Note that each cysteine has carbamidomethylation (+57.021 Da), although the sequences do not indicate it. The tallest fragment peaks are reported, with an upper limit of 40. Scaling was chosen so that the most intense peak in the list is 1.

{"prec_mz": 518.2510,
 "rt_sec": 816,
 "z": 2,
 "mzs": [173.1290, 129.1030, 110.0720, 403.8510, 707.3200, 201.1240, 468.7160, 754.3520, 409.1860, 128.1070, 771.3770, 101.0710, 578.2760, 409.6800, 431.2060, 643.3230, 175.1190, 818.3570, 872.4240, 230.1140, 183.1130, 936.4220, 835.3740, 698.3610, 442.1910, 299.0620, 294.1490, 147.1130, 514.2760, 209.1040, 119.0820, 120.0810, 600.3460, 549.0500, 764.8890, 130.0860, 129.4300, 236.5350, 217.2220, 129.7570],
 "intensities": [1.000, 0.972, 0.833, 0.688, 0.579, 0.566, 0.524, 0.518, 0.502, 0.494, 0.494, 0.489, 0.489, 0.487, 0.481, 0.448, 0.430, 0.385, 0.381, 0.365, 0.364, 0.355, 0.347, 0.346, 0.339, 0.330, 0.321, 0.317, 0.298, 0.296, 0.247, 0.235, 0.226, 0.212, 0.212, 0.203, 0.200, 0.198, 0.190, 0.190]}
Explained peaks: 147.11: y1 +K, 294.15: y2 +M(+15.99), 431.21: y3 +H, 578.28: y4 +F, 707.32: y5 +E, 835.37: y6 +Q, 936.42: y7 +T, 468.72: y7(2+), 201.12: b2 +VT, 129.10: y1-H2O, 130.09: y1-NH3, 514.28: y4-CH4SO, 643.32: y5-CH4SO, 771.38: y6-CH4SO, 818.36: y6-NH3, 409.19: y6-H2O(2+), 409.68: y6-NH3(2+), 872.42: y7-CH4SO, 183.11: b2-H2O, 173.13: a2, 230.11: internal TQ, 101.07: immonium Q, 110.07: immonium H, 120.08: immonium F
Peptide call: VTQEFHM(+15.99)K (prob. 99%)
Modifications: oxidation on M7 | Molecular formula: C45H70N12O14S | Explained intensity: 69% | Bonds covered: 7 of 7 | From protein: Apolipoprotein B-100 (APOB, P04114) | Location: 4178-4185 | Protein's organism: Homo sapiens | Precursor neutral mass: 1034.487 Da

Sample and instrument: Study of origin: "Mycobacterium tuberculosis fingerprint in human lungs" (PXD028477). Organisms in this study: Homo sapiens and Mycobacterium tuberculosis H37Rv. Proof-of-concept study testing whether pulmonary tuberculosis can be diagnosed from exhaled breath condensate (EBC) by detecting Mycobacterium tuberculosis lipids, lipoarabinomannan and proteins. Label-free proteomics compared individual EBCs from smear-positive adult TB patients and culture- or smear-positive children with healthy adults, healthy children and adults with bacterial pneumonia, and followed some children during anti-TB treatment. Experimental condition: material: exhaled breath condensate; extract: total protein, trypsin digest. Protease for the digest: trypsin. The mass spectrometer used for acquisition was Q Exactive HF-X.